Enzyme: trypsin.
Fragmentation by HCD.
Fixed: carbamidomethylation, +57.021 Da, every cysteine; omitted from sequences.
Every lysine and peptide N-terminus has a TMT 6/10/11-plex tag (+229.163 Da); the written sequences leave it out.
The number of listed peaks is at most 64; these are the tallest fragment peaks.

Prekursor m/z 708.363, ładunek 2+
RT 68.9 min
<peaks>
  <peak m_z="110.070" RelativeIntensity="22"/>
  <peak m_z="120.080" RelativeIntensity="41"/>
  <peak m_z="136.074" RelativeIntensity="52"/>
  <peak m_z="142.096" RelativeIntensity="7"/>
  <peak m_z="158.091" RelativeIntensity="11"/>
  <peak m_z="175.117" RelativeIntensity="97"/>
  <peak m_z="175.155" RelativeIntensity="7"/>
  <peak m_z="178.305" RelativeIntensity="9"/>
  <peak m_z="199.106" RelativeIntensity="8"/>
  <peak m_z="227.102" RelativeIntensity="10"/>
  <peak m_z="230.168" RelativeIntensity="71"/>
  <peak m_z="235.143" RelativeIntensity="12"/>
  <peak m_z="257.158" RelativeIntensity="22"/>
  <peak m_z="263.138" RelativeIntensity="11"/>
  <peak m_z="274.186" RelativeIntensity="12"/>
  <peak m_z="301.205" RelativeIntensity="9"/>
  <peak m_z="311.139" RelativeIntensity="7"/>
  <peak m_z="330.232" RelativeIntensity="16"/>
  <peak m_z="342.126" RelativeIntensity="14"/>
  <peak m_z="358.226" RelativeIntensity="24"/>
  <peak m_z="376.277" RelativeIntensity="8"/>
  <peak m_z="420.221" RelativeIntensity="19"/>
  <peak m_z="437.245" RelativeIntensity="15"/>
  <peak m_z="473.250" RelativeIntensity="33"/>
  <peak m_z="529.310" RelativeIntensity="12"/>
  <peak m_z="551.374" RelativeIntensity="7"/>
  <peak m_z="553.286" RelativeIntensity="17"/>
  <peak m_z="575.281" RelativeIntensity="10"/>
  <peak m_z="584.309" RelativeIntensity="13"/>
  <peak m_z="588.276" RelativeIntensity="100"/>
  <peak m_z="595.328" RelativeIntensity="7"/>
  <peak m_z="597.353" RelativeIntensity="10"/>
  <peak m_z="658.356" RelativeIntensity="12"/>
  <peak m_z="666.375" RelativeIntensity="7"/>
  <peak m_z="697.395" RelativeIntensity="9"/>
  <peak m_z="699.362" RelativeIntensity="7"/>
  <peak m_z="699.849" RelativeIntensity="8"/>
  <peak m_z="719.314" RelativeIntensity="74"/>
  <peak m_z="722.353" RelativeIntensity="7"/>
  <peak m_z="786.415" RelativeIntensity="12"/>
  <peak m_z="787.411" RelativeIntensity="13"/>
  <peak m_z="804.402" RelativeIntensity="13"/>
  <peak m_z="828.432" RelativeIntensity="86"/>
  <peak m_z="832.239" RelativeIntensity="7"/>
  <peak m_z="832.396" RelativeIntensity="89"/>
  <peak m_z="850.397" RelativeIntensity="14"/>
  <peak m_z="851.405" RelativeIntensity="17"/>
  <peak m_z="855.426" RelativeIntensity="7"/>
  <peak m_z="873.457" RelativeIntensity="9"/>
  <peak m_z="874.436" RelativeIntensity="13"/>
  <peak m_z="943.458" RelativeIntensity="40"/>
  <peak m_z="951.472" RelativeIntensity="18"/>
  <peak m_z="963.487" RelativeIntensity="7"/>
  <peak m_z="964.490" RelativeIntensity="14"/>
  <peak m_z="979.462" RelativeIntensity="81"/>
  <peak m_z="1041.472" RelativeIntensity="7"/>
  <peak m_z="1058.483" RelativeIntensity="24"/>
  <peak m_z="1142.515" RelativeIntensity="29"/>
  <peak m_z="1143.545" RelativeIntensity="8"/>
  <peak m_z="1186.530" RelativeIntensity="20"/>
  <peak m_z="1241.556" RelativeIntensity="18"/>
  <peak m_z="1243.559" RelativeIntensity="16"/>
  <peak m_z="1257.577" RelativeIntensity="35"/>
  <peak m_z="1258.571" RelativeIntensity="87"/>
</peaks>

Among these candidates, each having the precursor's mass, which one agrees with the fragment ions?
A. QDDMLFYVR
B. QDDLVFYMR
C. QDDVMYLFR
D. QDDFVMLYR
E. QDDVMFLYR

A fits best.

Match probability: 99%
Peak assignments:
* 120.080 = immonium F
* 136.074 = immonium Y
* 158.091 = y1-NH3
* 175.117 = y1
* 230.168 = whole tag
* 235.143 = internal YV-CO
* 257.158 = y2-NH3
* 263.138 = internal YV
* 274.186 = y2
* 330.232 = a1
* 358.226 = b1
* 420.221 = y3-NH3
* 437.245 = y3
* 473.250 = b2
* 584.309 = y4
* 588.276 = b3
* 697.395 = y5
* 699.849 = precursor-NH3^2
* 719.314 = b4
* 804.402 = a5
* 828.432 = y6
* 832.396 = b5
* 943.458 = y7
* 951.472 = a6
* 979.462 = b6
* 1058.483 = y8
* 1142.515 = b7